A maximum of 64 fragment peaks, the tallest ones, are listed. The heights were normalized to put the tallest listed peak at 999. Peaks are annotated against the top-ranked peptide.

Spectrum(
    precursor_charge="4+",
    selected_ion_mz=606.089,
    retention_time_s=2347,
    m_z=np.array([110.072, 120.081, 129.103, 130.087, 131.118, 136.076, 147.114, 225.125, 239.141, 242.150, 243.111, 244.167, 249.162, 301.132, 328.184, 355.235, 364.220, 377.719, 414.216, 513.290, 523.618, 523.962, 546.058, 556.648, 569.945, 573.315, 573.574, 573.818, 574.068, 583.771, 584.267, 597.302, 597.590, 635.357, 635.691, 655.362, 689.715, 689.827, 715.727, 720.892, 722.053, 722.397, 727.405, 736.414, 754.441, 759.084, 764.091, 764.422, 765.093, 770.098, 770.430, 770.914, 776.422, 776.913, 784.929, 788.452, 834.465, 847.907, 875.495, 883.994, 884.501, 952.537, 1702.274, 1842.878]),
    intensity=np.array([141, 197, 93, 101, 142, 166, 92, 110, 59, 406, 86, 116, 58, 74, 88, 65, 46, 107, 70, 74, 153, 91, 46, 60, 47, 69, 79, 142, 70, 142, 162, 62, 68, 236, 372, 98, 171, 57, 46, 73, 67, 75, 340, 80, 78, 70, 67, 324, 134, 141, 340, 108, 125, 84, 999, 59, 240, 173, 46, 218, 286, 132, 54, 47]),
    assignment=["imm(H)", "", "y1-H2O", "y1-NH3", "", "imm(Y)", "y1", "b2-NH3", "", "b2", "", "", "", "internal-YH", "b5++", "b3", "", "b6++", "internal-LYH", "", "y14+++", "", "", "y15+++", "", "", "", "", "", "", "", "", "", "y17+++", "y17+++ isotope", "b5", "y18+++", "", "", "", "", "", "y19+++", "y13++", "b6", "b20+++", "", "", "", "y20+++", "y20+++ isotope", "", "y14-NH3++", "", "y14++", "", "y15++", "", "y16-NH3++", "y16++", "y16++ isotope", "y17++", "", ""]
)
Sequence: LQLYHVVPSAEELRRQAGLNK [90%]
Modified residues: none
Formula: C107H177N33O31
Explained intensity: 65%
Backbone bonds with an ion: 9 of 20
Observed mass: 2420.327 Da

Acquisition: The biological material was derived from Homo sapiens. Digestion protease: trypsin. The peptide ions were fragmented by HCD.